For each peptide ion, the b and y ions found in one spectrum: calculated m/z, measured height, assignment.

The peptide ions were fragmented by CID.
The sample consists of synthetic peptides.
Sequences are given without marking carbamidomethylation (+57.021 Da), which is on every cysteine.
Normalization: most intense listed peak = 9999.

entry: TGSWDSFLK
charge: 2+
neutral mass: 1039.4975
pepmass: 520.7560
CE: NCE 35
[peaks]
939.457  1708 = y8
894.399  1950 = b8
882.436  9999 = y7
795.404  9877 = y6
781.315  610 = b7
634.247  244 = b6
609.324  9145 = y5
547.215  1830 = b5
494.297  4755 = y4
470.232  854 = y8(2+)
441.721  4755 = y7(2+)
432.188  732 = b4
407.265  1950 = y3
398.205  610 = y6(2+)
260.197  1341 = y2
246.108  1950 = b3
159.076  1830 = b2
$$$$

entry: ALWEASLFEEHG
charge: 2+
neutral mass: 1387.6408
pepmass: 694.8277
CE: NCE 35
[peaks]
1204.527  1000 = y10
1176.557  300 = b10
1047.515  400 = b9
1018.448  1899 = y9
918.472  1800 = b8
889.405  3501 = y8
818.368  4599 = y7
771.404  1100 = b7
731.336  1899 = y6
659.309  700 = y11(2+)
658.320  1999 = b6
657.312  1200 = b11(2+)
618.252  5297 = y5
602.767  9999 = y10(2+)
571.287  2400 = b5
509.727  400 = y9(2+)
500.250  1400 = b4
471.183  2700 = y4
409.688  200 = y7(2+)
371.208  700 = b3
366.172  200 = y6(2+)
342.141  400 = y3
213.098  200 = y2
$$$$

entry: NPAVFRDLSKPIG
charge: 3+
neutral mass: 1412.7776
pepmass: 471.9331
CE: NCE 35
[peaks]
729.414  667 = y7
669.880  1333 = b12(2+)
650.375  2667 = y12(2+)
614.387  667 = y6
613.338  667 = b11(2+)
601.848  8331 = y11(2+)
566.330  7664 = y10(2+)
564.812  333 = b10(2+)
529.277  667 = b5
516.795  9999 = y9(2+)
501.303  2667 = y5
457.248  1999 = b8(2+)
443.261  3665 = y8(2+)
414.271  667 = y4
400.706  667 = b7(2+)
382.208  1333 = b4
365.211  1333 = y7(2+)
343.193  1333 = b6(2+)
286.176  1000 = y3
283.140  1666 = b3
212.103  1999 = b2
$$$$

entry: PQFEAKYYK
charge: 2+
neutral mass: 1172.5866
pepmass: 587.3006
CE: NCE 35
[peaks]
1076.541  700 = y8
1027.488  1800 = b8
948.483  9999 = y7
864.425  1000 = b7
801.414  1999 = y6
701.362  900 = b6
672.372  1899 = y5
601.334  300 = y4
573.267  800 = b5
538.774  1500 = y8(2+)
514.248  400 = b8(2+)
502.230  1200 = b4
474.745  500 = y7(2+)
473.239  1800 = y3
432.716  200 = b7(2+)
373.187  1000 = b3
310.176  800 = y2
226.119  3501 = b2
$$$$

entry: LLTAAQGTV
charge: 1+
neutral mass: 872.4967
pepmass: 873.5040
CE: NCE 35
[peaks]
756.425  9999 = b8
655.377  3767 = b7
647.336  3623 = y7
598.356  8261 = b6
546.288  1305 = y6
475.251  2319 = y5
470.297  2319 = b5
404.214  3044 = y4
399.260  290 = b4
328.223  435 = b3
$$$$

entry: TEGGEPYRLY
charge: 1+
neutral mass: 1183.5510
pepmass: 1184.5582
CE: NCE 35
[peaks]
1083.510  200 = y9
1003.484  1100 = b9
954.468  9999 = y8
897.446  200 = y7
890.400  2400 = b8
840.425  200 = y6
734.299  100 = b7
711.382  6098 = y5
451.266  200 = y3
$$$$